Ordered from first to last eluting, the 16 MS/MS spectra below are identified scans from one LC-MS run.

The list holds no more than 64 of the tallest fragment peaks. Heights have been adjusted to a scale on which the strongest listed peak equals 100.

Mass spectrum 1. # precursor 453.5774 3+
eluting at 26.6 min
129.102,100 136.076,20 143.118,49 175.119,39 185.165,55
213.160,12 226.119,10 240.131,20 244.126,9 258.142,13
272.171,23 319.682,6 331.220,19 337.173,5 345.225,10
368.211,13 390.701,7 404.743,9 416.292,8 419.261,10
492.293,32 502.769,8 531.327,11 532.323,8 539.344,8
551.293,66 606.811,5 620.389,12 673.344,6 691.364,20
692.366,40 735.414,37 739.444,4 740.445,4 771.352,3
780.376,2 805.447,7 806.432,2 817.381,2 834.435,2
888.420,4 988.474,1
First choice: KEPVAGSPFDRR - probable
Cleavages seen: 4 of 11
Source protein: Hypermethylated in cancer 2 protein (Hic2, Q9JLZ6)
Protein positions: 343-354
Peaks accounted for:
mz,ion
551.293,y10++
175.119,y1+
240.131,b2-H2O+
331.220,y2+
258.142,b2+
502.769,y9++
673.344,y5-NH3+
606.811,y11-H2O++
337.173,y5-NH3++

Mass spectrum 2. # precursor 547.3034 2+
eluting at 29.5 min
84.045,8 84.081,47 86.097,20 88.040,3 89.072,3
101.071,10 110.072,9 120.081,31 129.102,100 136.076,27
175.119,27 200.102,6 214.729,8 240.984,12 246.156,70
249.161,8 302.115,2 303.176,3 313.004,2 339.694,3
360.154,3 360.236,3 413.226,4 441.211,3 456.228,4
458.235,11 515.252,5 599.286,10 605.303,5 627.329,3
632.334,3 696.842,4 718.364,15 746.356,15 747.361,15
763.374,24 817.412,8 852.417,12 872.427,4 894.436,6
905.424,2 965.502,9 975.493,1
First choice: KLGYSLEQR - confident
Cleavages seen: 5 of 8
Source protein: Histone PARylation factor 1 (Hpf1, Q8CFE2)
Protein positions: 198-206
Peaks accounted for:
mz,ion
84.081,Imm-K-NH3
136.076,Imm-Y
175.119,y1+
86.097,Imm-L/I
852.417,y7+
101.071,Imm-Q
965.502,y8+
84.045,Imm-E-H2O
303.176,y2+
632.334,y5+
Probably mixed in: RQQEGFKGTFPDAR, charge 3, m/z 546.28; its peaks: y2+ 246.156, b3+ 413.226, y4+ 458.235, b5+ 599.286, y5+ 605.303, b6+ 746.356, y7+ 763.374

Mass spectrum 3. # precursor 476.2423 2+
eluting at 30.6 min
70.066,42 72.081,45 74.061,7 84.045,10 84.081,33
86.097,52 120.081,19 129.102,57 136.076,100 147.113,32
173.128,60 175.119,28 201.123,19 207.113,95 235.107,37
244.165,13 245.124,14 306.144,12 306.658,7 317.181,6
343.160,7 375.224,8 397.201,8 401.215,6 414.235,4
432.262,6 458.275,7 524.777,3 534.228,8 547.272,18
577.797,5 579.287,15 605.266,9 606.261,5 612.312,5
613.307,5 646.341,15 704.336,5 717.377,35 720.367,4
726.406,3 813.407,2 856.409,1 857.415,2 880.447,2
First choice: AYAVGDVEK - confident
Cleavages seen: 6 of 8
Source protein: Cell division cycle protein 23 homolog (Cdc23, Q8BGZ4)
Protein positions: 459-467
Peaks accounted for:
mz,ion
136.076,Imm-Y
207.113,a2+
129.102,y1-H2O+
72.081,Imm-V
235.107,b2+
717.377,y7+
84.081,Imm-K-NH3
147.113,y1+
547.272,y5+
646.341,y6+
306.144,b3+
84.045,Imm-E-H2O
375.224,y3+
343.160,AVGD internal
880.447,y8+

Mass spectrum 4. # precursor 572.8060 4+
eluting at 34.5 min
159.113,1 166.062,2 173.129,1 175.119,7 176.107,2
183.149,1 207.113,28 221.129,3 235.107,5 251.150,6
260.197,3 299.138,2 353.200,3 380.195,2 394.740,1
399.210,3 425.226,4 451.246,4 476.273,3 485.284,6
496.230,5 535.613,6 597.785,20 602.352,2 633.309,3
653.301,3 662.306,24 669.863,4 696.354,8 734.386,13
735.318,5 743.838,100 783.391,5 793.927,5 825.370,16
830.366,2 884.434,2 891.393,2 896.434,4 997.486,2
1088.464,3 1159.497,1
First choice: AIQRKPNPLANSNTSGYSELK - probable
Cleavages seen: 6 of 20
Source protein: E3 ubiquitin-protein ligase TRIP12 (Trip12, G5E870)
Protein positions: 828-848
Peaks accounted for:
mz,ion
696.354,y6+
783.391,y7+
260.197,y2+
476.273,y4+
602.352,b11++
884.434,y8+

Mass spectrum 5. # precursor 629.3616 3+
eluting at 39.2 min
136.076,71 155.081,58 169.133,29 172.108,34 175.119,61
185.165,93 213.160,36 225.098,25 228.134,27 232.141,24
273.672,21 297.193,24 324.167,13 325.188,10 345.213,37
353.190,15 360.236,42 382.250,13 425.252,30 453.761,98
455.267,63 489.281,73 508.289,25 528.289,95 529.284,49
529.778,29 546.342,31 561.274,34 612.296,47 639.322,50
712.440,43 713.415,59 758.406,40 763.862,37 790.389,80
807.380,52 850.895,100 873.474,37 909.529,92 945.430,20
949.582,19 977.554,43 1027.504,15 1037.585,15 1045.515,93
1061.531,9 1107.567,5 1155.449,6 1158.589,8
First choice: TLRDLIHGAPVGKPAANR - probable
Cleavages seen: 7 of 17
Source protein: Structural maintenance of chromosomes protein 1A (Smc1a, Q9CU62)
Protein positions: 60-77
Peaks accounted for:
mz,ion
453.761,b8++
528.289,y5+
909.529,y9+
489.281,b9++
455.267,y9++
175.119,y1+
713.415,y7+
977.554,b9+
712.440,b6+
425.252,b7++
297.193,KPA internal
1037.585,y11+
325.188,GAPV internal

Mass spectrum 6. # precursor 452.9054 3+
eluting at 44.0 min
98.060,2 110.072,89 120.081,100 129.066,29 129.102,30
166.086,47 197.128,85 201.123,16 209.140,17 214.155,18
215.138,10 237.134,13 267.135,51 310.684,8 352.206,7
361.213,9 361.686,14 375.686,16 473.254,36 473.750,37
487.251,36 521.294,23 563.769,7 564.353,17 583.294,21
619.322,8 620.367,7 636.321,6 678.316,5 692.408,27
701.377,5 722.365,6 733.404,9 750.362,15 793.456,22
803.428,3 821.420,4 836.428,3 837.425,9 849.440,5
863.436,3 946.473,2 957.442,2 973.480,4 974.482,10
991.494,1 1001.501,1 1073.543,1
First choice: QINDIRNHVTF - probable
Cleavages seen: 4 of 10
Source protein: Nuclear pore complex protein Nup88 (Nup88, Q8CEC0)
Protein positions: 743-753
Peaks accounted for:
mz,ion
120.081,Imm-F
110.072,Imm-H
267.135,y2+
166.086,y1+
487.251,b8-H2O++
521.294,IRNH internal
214.155,a2+
209.140,HV-CO internal
201.123,VT internal
237.134,HV internal
974.482,b8-NH3+
837.425,b7-NH3+
973.480,b8-H2O+
836.428,b7-H2O+
991.494,b8+
1001.501,y8+
1073.543,b9-NH3+

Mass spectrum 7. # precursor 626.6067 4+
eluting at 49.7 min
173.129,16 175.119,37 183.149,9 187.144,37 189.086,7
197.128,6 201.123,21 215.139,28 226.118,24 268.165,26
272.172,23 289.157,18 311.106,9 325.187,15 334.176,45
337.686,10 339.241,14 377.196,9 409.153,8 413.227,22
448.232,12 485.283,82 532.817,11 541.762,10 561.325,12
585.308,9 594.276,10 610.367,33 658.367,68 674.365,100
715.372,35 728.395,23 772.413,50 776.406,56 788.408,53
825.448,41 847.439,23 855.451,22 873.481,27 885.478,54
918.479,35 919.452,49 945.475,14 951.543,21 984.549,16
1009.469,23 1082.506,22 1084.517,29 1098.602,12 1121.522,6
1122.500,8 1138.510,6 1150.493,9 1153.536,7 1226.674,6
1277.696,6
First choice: TLYRLPEPQKPQVKPPEDIVR - probable
Cleavages seen: 6 of 20
Source protein: Tight junction protein 1 (Tjp1, P39447)
Protein positions: 1321-1341
Peaks accounted for:
mz,ion
825.448,y7+
175.119,y1+
187.144,a2+
215.139,b2+
873.481,b7+
728.395,y6+
413.227,y7++
1098.602,b9+
197.128,b2-H2O+

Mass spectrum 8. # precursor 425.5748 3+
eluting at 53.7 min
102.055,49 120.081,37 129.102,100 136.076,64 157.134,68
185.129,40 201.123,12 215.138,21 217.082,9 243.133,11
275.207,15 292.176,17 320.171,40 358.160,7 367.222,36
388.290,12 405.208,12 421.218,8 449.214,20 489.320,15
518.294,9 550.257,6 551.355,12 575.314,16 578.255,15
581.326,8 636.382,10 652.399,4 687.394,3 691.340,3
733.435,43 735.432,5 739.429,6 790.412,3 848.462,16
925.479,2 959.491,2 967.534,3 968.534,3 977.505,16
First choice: IAIEDPFSVKR - confident
Cleavages seen: 6 of 10
Source protein: Terminal uridylyltransferase 4 (Tut4, B2RX14)
Protein positions: 691-701
Peaks accounted for:
mz,ion
157.134,a2+
102.055,Imm-E
733.435,y6+
185.129,b2+
120.081,Imm-F
367.222,y6++
977.505,y8+
848.462,y7+
489.320,y4+
636.382,y5+
358.160,IED internal
959.491,y8-H2O+

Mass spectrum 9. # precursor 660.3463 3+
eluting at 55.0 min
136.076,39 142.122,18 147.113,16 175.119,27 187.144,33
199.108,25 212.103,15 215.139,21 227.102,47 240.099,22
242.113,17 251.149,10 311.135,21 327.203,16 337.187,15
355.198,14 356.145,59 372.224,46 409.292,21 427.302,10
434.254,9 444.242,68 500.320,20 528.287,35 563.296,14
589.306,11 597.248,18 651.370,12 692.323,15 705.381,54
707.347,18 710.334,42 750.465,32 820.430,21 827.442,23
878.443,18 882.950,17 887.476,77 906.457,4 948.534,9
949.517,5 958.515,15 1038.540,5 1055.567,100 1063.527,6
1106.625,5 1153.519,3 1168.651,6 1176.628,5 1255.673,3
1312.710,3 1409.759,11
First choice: LTPEEPGSLPAPNLEMKR - confident
Cleavages seen: 11 of 17
Source protein: Kinesin-like protein KIF18B (Kif18b, Q6PFD6)
Protein positions: 627-644
Peaks accounted for:
mz,ion
1055.567,y9+
887.476,y7+
444.242,y7++
356.145,PEE internal
705.381,y13++
227.102,PE internal
528.287,y9++
187.144,a2+
175.119,y1+
199.108,TP internal
215.139,b2+
597.248,PEEPGS internal
242.113,PGS internal
882.950,y16++
958.515,y8+
212.103,PN internal
355.198,PGSL internal
563.296,y4+
1409.759,y13+
434.254,y3+
1168.651,y10+
1038.540,y9-NH3+
906.457,b9-H2O+
1312.710,y12+
1255.673,y11+

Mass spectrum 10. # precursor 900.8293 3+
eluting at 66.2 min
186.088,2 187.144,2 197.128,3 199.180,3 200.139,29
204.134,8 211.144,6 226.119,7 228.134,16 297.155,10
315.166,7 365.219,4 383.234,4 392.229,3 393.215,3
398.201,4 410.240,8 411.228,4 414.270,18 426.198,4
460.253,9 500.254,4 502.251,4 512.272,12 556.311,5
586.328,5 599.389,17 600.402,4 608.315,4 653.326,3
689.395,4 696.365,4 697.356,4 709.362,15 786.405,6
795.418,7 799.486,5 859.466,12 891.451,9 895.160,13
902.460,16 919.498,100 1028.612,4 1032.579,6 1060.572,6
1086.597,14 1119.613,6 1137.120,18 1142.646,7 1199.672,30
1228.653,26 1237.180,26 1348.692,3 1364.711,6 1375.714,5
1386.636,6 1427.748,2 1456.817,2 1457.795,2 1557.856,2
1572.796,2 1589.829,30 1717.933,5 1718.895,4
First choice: QVSITGQLGVKPQTGSSIPLTATNFR - confident
Cleavages seen: 13 of 25
Source protein: Nuclear factor related to kappa-B-binding protein (Nfrkb, Q6PIJ4)
Protein positions: 918-943
Peaks accounted for:
mz,ion
919.498,y8+
1589.829,y15+
200.139,a2+
1228.653,y24-NH3++
1237.180,y24++
1137.120,y22++
902.460,y8-NH3+
228.134,b2+
709.362,y6+
1086.597,y21++
895.160,precursor-NH3+++
859.466,y16++
512.272,b5-NH3+
297.155,b3-H2O+
460.253,y8++
410.240,b4-H2O+
315.166,b3+
795.418,y15++
226.119,PQ internal
1032.579,y9+
1119.613,y10+
211.144,IP internal
1364.711,y13+
786.405,y15-H2O++
586.328,b6+
1717.933,y16+
696.365,b7-H2O+
608.315,y5+
697.356,b7-NH3+
411.228,b4-NH3+
1572.796,y15-NH3+
186.088,GQ internal

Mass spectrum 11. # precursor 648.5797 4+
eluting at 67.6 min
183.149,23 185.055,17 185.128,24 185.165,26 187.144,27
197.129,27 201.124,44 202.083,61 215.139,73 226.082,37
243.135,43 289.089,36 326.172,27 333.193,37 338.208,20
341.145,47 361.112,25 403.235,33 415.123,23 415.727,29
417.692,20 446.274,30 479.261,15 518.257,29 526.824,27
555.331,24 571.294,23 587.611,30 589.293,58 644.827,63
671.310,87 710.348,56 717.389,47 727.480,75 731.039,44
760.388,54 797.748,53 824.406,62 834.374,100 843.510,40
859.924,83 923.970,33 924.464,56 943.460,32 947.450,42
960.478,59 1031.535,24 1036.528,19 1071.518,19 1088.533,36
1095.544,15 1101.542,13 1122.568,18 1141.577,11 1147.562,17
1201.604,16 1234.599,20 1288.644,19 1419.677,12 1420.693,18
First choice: NSSIETLKAEVMSLQNEKADLDR - confident
Cleavages seen: 14 of 22
Source protein: DNA repair protein RAD50 (Rad50, P70388)
Protein positions: 494-516
Peaks accounted for:
mz,ion
859.924,y15++
644.827,y11++
824.406,y14++
202.083,b2+
960.478,y8+
589.293,y5+
710.348,y12++
924.464,y16++ isotope
717.389,y6+
1088.533,y9+
403.235,y3+
923.970,y16++
943.460,y8-NH3+
518.257,y4+
1071.518,y9-NH3+
1288.644,y11+
185.055,b2-NH3+
1201.604,y10+
1095.544,y19++
1419.677,y12+

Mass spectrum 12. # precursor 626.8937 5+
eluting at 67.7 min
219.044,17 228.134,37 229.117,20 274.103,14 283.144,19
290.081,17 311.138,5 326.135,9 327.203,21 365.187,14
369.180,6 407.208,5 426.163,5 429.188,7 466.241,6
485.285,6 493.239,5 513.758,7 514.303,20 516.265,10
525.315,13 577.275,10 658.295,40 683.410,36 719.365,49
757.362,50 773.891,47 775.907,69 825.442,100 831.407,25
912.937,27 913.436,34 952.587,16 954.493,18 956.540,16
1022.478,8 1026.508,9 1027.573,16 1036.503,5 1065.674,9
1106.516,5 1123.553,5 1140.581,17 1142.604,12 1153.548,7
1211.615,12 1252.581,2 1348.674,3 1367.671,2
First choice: YQHTGAVLDCAFYDPTHAWSGGLDHQLK - probable
Cleavages seen: 12 of 27
Source protein: Mitotic checkpoint protein BUB3 (Bub3, Q9WVA3)
Protein positions: 53-80
Peaks accounted for:
mz,ion
757.362,b7+
773.891,y14++
658.295,b6+
228.134,GAV internal
913.436,y16++ isotope
912.937,y16++
831.407,y15++
954.493,y9+
1140.581,y10+
290.081,DCA internal
525.315,y4+
1211.615,y11+
516.265,y14+++
429.188,b3+
1123.553,y10-NH3+
426.163,FYD internal
493.239,b9++
1348.674,y12+

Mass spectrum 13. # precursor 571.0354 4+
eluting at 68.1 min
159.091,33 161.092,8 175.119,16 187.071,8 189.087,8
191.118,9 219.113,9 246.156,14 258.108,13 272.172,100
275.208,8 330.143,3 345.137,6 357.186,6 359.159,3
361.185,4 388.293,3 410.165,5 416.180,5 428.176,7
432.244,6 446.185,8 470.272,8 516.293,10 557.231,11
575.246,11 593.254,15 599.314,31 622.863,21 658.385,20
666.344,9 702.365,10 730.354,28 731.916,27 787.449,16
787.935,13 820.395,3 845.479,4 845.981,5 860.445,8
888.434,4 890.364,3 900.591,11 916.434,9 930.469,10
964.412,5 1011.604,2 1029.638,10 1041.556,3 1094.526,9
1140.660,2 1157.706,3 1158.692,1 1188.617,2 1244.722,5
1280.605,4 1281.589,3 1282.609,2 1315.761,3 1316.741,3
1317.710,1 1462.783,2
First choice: RAELEMWLQGHPEFAVDPR - probable
Cleavages seen: 8 of 18
Source protein: Chromodomain-helicase-DNA-binding protein 8 (Chd8, Q09XV5)
Protein positions: 2336-2354
Peaks accounted for:
mz,ion
272.172,y2+
159.091,Imm-W
599.314,b5+
730.354,b6+
175.119,y1+
930.469,y8+
702.365,a6+
916.434,b7+
470.272,b4+
357.186,b3+
888.434,a7+

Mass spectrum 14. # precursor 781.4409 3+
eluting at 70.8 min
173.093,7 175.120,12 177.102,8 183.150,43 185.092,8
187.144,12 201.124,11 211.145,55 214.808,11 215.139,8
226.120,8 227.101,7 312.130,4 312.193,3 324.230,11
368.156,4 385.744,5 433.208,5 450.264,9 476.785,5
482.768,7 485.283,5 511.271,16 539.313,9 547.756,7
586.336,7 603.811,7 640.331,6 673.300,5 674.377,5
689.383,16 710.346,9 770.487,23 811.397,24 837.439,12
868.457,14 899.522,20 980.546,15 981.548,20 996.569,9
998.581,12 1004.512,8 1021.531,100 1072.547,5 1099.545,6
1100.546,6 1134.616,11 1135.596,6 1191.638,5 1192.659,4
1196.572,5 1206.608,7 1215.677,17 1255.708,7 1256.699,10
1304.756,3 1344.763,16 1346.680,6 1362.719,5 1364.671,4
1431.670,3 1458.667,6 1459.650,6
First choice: QPVKPTYAIPIIPITNSSQFK - probable
Cleavages seen: 6 of 20
Source protein: Enhancer of polycomb homolog 1 (Epc1, Q8C9X6)
Protein positions: 291-311
Peaks accounted for:
mz,ion
1021.531,y9+
811.397,y7+
981.548,b9-NH3+
511.271,y9++
1344.763,y12+
980.546,b9-H2O+
868.457,b8-NH3+
998.581,b9+
1134.616,y10+
324.230,IPI internal
710.346,y6+
539.313,b10-H2O++
226.120,b2+
1004.512,y9-NH3+
433.208,PTYA internal
1304.756,b12-NH3+
312.193,PIT internal

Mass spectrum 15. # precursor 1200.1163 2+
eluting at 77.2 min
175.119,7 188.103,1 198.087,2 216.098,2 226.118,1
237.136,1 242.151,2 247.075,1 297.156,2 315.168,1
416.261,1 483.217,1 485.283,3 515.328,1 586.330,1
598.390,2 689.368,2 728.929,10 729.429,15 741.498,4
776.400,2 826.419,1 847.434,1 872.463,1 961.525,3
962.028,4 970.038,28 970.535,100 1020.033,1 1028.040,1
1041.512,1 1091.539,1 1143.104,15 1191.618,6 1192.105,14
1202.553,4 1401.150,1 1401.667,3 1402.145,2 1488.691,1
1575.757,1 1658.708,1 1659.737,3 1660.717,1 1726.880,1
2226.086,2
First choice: DMVDPVNGDTLTERDIIVLQR - probable
Cleavages seen: 7 of 20
Source protein: Nitric oxide synthase-interacting protein (Nosip, Q9D6T0)
Protein positions: 258-278
Peaks accounted for:
mz,ion
970.038,y17++
729.429,y12++ isotope
728.929,y12++
175.119,y1+
741.498,y6+
962.028,y17-NH3++ isotope
961.525,y17-NH3++
247.075,b2+
416.261,y3+
483.217,PVNGD internal
515.328,y4+

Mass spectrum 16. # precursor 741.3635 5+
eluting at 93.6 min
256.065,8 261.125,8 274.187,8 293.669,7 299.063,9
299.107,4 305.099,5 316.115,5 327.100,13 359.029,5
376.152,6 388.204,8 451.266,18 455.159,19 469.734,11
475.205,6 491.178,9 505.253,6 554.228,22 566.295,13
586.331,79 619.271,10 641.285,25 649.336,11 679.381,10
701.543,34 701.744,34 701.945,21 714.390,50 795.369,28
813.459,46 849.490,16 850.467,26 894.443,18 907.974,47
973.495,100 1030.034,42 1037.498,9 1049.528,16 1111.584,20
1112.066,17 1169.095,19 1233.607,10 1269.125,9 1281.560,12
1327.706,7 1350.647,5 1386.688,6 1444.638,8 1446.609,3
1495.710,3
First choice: SLPYDDKLAYAEDYIMDEEHSRLVGLLDLYR - probable
Cleavages seen: 13 of 30
Source protein: Steroid hormone receptor ERR2 (Esrrb, Q61539)
Protein positions: 292-322
Peaks accounted for:
mz,ion
973.495,y16++
907.974,y15++
1030.034,y17++
850.467,y14++
1111.584,y18++
1169.095,y19++
451.266,y3+
849.490,y7+
566.295,y4+
649.336,y16+++
619.271,PYDDK internal
1233.607,y20++
679.381,y5+
1269.125,y21++
491.178,PYDD internal
376.152,PYD internal
316.115,AED internal
1350.647,y22++

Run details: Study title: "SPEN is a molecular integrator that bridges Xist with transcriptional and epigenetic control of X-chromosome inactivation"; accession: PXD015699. The sample comes from Mus musculus. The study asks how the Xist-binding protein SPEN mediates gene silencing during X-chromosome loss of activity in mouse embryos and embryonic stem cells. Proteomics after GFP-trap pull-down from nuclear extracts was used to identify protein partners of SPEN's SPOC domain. The digestion used trypsin. Acquisition: HCD on Q Exactive HF-X.